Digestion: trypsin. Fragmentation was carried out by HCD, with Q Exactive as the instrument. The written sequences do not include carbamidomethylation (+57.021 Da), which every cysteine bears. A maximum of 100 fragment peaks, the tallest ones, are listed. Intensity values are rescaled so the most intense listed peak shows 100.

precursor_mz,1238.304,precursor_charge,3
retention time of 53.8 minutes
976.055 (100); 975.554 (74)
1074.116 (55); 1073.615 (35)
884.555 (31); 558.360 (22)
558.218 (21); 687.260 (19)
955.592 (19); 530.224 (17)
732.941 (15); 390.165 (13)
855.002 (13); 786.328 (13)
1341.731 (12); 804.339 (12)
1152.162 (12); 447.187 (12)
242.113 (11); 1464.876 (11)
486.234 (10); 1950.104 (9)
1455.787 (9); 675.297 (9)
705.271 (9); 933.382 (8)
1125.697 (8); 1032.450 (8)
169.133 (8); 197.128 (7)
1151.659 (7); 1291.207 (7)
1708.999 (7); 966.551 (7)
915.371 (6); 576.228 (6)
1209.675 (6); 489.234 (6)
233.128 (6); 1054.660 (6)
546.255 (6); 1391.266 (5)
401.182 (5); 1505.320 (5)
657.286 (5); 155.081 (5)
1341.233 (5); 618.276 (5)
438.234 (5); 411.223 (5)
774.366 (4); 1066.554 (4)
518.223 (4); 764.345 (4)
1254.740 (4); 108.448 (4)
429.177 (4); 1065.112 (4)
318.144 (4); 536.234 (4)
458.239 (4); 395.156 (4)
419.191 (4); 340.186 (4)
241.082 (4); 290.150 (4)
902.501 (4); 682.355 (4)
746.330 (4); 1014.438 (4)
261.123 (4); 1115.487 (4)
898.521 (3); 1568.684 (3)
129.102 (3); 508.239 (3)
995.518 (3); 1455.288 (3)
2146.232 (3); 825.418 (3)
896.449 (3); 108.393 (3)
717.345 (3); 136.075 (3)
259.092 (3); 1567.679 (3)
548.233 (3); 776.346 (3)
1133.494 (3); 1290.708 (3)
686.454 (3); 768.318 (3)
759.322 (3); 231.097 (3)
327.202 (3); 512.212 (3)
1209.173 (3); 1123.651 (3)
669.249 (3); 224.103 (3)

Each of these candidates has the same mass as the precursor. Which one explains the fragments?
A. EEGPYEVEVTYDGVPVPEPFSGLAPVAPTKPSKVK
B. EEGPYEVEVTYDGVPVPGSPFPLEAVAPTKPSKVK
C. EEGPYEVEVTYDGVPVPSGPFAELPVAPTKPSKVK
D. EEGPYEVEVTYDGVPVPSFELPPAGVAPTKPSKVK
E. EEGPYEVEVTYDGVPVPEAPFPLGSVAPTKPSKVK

B, sequence EEGPYEVEVTYDGVPVPGSPFPLEAVAPTKPSKVK. b and y ions with a match: 22 for A, 29 for B, 26 for C, 22 for D and 22 for E.

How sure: confident, 99%
Assignments: 558.360 is y5; 686.454 is y6; 884.555 is y8; 955.592 is y9; 1054.660 is y10; 1125.697 is y11; 1254.740 is y12; 1464.876 is y14; 732.941 is y14^2+; 1708.999 is y16; 855.002 is y16^2+; 898.521 is y17^2+; 1950.104 is y19; 975.554 is y19^2+; 2146.232 is y21; 1073.615 is y21^2+; 1151.659 is y23^2+; 1209.173 is y24^2+; 1290.708 is y25^2+; 1341.233 is y26^2+; 1455.288 is y28^2+; 259.092 is b2; 576.228 is b5; 705.271 is b6; 804.339 is b7; 933.382 is b8; 1032.450 is b9; 1133.494 is b10; 1567.679 is b14; 129.102 is y1-H2O; 966.551 is y19-H2O^2+; 241.082 is b2-H2O; 395.156 is b4-H2O; 558.218 is b5-H2O; 687.260 is b6-H2O; 786.328 is b7-H2O; 915.371 is b8-H2O; 1014.438 is b9-H2O; 1115.487 is b10-H2O; 231.097 is a2; 548.233 is a5; 776.346 is a7; 155.081 is internal-GP; 169.133 is internal-VP-CO; 197.128 is internal-VP; 224.103 is internal-PGS-H2O; 233.128 is internal-PY-CO; 242.113 is internal-PGS; 261.123 is internal-PY; 318.144 is internal-GPY; 327.202 is internal-PTK; 340.186 is internal-PLE; 390.165 is internal-PYE; 411.223 is internal-PLEA; 438.234 is internal-PVPGS; 447.187 is internal-EGPY; 486.234 is internal-PGSPF; 489.234 is internal-PYEV; 618.276 is internal-PYEVE; 717.345 is internal-PYEVEV; 136.075 is Y immonium; 976.055 is y19^2+ isotope; 1074.116 is y21^2+ isotope; 1152.162 is y23^2+ isotope; 1209.675 is y24^2+ isotope; 1291.207 is y25^2+ isotope; 1341.731 is y26^2+ isotope; 1455.787 is y28^2+ isotope; 1568.684 is b14 isotope